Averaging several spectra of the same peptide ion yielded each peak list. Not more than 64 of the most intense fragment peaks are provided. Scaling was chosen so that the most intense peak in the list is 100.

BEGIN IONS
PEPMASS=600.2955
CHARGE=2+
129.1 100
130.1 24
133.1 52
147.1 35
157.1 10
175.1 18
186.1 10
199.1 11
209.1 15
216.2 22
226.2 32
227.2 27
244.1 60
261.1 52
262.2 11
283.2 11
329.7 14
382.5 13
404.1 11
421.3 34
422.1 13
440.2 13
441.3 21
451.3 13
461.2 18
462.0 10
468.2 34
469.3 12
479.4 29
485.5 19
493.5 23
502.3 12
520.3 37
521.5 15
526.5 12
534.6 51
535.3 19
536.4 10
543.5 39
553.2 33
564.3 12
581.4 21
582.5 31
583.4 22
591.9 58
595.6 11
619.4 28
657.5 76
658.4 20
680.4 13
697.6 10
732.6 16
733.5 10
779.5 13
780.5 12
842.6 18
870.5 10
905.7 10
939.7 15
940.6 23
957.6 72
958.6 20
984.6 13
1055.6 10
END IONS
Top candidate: NTDHIVVC[+57.0215]NK
Reliability: 99%
PTMs: carbamidomethylation on C8
Elemental formula: C49H82N16O17S
Monoisotopic mass: 1198.5765 Da
Bond coverage: 8 of 9
Residues the ladder does not order: D3-H4
Peak labels:
| m/z | ion |
|---|---|
| 129.1 | y1-H2O |
| 147.1 | y1 |
| 199.1 | b2-NH3 |
| 216.2 | b2 |
| 244.1 | y2-NH3 |
| 261.1 | y2 |
| 421.3 | y3 |
| 422.1 | y3 iso1 |
| 440.2 | a4 |
| 451.3 | b4-NH3 |
| 468.2 | b4 |
| 469.3 | b4 iso1 |
| 502.3 | y4-H2O |
| 520.3 | y4 |
| 521.5 | y4 iso1 |
| 543.5 | y9²⁺ |
| 564.3 | b5-NH3 |
| 581.4 | b5 |
| 619.4 | y5 |
| 680.4 | b6 |
| 779.5 | b7 |
| 984.6 | y8 |

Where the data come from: Source species: Zea mays. Fragmentation: HCD. Fragment masses are of low resolution, good to about 0.5 m/z.